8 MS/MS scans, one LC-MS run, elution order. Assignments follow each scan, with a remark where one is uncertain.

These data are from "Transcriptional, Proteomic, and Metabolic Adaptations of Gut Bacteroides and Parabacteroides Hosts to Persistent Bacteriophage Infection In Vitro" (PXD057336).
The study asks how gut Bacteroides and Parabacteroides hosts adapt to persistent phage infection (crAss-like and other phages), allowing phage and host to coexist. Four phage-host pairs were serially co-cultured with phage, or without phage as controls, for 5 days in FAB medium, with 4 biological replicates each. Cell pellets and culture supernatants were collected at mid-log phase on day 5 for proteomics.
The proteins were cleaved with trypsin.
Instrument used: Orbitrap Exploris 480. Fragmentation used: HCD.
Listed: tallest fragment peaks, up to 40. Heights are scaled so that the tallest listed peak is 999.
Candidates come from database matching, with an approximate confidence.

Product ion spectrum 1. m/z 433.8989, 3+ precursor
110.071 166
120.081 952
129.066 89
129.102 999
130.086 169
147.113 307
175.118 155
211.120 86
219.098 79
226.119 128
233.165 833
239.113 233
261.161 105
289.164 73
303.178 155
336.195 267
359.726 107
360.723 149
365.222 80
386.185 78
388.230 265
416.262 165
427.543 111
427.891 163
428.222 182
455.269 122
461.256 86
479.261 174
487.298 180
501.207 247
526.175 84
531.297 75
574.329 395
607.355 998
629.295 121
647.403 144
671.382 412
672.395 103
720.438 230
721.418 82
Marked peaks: 120.081 [imm. F]; 175.118 [y1+]; 239.113 [b2-H2O+]; 289.164 [y2+]; 336.195 [y6++]; 386.185 [b3-H2O+]; 388.230 [y3+]; 427.891 [parent-H2O+++]; 428.222 [parent-NH3+++]; 487.298 [y4+]; 501.207 [b4+]; 574.329 [y5+]; 671.382 [y6+]
Rank 1: QQFD[Dehydrated]KPSVVNR [0.75]

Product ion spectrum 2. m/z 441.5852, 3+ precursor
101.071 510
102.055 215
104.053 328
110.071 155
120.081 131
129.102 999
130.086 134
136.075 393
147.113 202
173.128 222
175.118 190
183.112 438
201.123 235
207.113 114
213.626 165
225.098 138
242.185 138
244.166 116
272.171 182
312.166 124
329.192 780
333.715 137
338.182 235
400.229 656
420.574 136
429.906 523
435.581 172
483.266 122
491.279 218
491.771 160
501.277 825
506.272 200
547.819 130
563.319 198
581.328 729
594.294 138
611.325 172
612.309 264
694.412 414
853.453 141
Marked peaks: 101.071 [imm. Q]; 102.055 [a1+]; 175.118 [y1+]; 201.123 [a2+]; 242.185 [internal IK]; 272.171 [y2+]; 312.166 [y3-NH3+]; 329.192 [y3+]; 400.229 [y4+]; 435.581 [parent-H2O+++]; 483.266 [y5-H2O+]; 491.279 [y9++]; 501.277 [y5+]; 547.819 [y10++]; 563.319 [b5-H2O+]; 581.328 [b5+]; 611.325 [y6-H2O+]; 612.309 [y6-NH3+]; 694.412 [b6+]; 853.453 [y8+]
Rank 1: EVIKE[Dehydrated]IQTAGPR [0.85]
Mods: dehydration on E5; Calculated mass: 1321.7354 Da; Share of listed intensity explained: 56%; Cleavages seen: 10 of 11; Protein: OmpA family protein (DWX27_06550, A0A3E4I2T6); Organism: Bacteroides intestinalis; Order not fixed by the main ion series: E1-V2

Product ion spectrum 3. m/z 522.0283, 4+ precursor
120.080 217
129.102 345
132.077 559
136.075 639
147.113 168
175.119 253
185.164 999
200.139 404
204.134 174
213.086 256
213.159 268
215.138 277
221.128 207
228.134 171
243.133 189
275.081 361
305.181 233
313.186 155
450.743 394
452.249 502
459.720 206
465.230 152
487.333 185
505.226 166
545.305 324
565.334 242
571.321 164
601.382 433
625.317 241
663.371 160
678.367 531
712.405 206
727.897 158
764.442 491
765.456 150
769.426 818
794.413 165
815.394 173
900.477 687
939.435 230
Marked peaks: 136.075 [imm. Y]; 175.119 [y1+]; 185.164 [a2+]; 200.139 [y3-NH3++]; 213.159 [b2+]; 487.333 [y4+]; 545.305 [y9++]; 601.382 [y5+]; 764.442 [y6+]
Rank 1: VINLD[Dehydrated]KDSEPDIYNAIKR [0.10]; alternatively VINLDKD[Dehydrated]SEPDIYNAIKR [0.10]; alternatively VINLDKDS[Dehydrated]EPDIYNAIKR [0.10]; alternatively VINLDKDSE[Dehydrated]PDIYNAIKR [0.05]
Same sequence; the site is what is uncertain.

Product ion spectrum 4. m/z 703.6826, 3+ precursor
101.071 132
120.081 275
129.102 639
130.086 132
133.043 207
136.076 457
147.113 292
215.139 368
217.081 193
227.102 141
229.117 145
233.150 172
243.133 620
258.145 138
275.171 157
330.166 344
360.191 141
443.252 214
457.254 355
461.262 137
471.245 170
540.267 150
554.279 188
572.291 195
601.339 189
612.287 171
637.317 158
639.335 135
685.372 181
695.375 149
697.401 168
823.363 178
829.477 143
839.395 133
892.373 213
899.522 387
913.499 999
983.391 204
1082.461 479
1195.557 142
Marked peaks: 101.071 [imm. Q]; 120.081 [imm. F]; 129.102 [y1-H2O+]; 130.086 [y1-NH3+]; 133.043 [imm. C(cam)]; 136.076 [imm. Y]; 147.113 [y1+]; 258.145 [y2-NH3+]; 275.171 [y2+]; 457.254 [y8++]; 540.267 [internal PEEIA]; 639.335 [internal PEEIAV]; 823.363 [b7+]; 913.499 [y8+]; 983.391 [b8+]; 1082.461 [b9+]
Rank 1: KFDGDPYC[Carbamidomethyl]VIPEEIAVQK isolated at M+1 [0.90]
Mods: carbamidomethylation on C8; Calculated mass: 2107.0296 Da; Share of listed intensity explained: 49%; Cleavages seen: 6 of 17; Order not fixed by the main ion series: K1-Y7, P11-V16

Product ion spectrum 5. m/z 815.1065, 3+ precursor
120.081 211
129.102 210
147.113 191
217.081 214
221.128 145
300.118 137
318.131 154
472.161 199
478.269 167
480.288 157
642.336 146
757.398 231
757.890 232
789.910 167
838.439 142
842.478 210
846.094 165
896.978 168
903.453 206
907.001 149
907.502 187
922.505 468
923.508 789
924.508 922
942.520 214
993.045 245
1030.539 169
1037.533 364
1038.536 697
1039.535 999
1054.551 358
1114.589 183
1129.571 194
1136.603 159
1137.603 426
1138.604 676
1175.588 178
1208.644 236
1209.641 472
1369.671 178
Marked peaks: 842.478 [y15++]; 907.001 [y16++]; 907.502 [y16++ 13C]; 942.520 [y17++]; 993.045 [y18++]; 1114.589 [y20++]
Rank 1: ITNETAEGLTLAVPPYRVDVQR isolated at M+1 [0.60]

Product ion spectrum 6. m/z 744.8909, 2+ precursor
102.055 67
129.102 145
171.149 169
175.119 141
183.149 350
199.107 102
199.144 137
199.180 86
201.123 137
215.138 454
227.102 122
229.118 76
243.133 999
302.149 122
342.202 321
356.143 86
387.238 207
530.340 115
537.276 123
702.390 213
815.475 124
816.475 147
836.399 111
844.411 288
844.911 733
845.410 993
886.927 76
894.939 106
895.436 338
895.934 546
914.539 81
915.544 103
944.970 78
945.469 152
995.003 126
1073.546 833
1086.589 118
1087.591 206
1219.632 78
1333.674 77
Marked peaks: 102.055 [imm. E]; 175.119 [y1+]; 302.149 [b3+]; 537.276 [y9++]; 1073.546 [y9+]
Rank 1: FGPIPSETEELLR isolated at M+1 [0.75]

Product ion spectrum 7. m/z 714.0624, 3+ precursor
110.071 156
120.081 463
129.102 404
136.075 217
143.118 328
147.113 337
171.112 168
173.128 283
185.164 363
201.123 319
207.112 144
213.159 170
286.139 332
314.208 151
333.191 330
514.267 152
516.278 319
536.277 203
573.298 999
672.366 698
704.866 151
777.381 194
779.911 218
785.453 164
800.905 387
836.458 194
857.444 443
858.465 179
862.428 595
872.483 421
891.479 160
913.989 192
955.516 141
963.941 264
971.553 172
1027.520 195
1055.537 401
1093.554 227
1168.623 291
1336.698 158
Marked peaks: 129.102 [y1-H2O+]; 143.118 [a2+]; 147.113 [y1+]; 171.112 [b2+]; 173.128 [internal SI-CO]; 185.164 [internal IV-CO]; 201.123 [internal SI]; 213.159 [internal IV]; 286.139 [b3+]; 516.278 [y6+]; 573.298 [y7+]; 672.366 [y8+]; 785.453 [y9+]; 872.483 [y10+]; 971.553 [y11+]; 1055.537 [b10+]; 1168.623 [b11+]; 1336.698 [b13-H2O+]
Rank 1: GIDLNIDKGEIVSIVGPSGAGK isolated at M+1 [0.90]
Mods: none; Calculated mass: 2138.1583 Da; Share of listed intensity explained: 54%; Cleavages seen: 10 of 21; Order not fixed by the main ion series: G1-I2, L4-E10, P17-G21

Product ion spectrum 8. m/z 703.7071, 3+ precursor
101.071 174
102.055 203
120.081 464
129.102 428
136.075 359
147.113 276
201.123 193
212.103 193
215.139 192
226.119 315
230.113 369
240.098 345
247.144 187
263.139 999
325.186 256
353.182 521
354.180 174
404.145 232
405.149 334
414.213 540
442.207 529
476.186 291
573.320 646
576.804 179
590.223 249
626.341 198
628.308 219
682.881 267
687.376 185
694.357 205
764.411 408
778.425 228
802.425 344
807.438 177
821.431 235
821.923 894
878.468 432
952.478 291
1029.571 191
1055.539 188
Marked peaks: 102.055 [a1+]; 136.075 [imm. Y]; 215.139 [a2+]; 778.425 [y8+]; 952.478 [y10+]
Rank 1: ELASTEGLLAGISSGAAVYAAR isolated at M+2 [0.40]